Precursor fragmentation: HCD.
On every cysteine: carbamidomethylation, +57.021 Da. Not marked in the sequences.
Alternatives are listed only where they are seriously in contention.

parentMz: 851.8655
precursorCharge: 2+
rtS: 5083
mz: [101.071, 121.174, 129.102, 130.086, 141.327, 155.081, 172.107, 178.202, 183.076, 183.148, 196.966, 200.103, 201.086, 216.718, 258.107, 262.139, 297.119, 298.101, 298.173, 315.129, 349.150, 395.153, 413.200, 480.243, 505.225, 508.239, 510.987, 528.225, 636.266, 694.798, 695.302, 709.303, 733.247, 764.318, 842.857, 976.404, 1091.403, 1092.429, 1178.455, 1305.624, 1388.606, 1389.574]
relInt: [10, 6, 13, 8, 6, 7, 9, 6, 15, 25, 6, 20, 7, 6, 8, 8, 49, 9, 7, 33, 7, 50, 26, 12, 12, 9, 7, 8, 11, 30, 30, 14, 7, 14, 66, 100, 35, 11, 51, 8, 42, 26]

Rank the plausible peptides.
QADPLSDPDQMNEDK [0.99]

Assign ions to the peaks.
262.139 is y2 | 505.225 is y4 | 636.266 is y5 | 764.318 is y6 | 976.404 is y8 | 1178.455 is y10 | 1388.606 is y12 | 694.798 is y12^2 | 200.103 is b2 | 315.129 is b3 | 129.102 is y1-H2O | 130.086 is y1-NH3 | 183.076 is b2-NH3 | 297.119 is b3-H2O | 298.101 is b3-NH3 | 395.153 is b4-NH3 | 508.239 is b5-NH3 | 709.303 is b7-H2O | 101.071 is a1 | 172.107 is a2 | 842.857 is precursor-H2O^2 | 413.200 is DPLS internal | 695.302 is y12^2+i

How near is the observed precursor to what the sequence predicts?
theoretical_mz=851.8649; error=+0.7 ppm.